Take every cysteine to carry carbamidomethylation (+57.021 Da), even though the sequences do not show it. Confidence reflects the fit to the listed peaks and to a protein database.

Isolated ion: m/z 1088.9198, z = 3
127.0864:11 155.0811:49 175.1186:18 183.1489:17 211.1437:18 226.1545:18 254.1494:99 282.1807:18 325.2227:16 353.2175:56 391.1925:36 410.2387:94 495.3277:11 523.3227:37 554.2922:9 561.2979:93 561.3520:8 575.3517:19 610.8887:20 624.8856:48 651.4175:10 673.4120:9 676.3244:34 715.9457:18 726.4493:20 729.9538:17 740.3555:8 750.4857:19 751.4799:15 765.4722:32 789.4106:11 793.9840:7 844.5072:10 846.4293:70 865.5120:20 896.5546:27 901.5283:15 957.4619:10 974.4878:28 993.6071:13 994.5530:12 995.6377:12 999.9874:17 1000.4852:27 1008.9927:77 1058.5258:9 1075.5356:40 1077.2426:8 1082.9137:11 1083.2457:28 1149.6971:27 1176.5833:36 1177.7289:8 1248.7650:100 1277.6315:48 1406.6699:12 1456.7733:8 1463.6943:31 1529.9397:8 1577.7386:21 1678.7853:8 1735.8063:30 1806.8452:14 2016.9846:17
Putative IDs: no confident match
Measured neutral mass: 3263.738 Da

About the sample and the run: The sample material stems from Homo sapiens. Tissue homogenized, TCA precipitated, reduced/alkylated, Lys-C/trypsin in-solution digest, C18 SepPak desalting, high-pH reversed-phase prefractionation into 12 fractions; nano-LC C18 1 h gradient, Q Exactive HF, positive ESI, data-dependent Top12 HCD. The proteins had been digested by trypsin. Fragmentation method: HCD.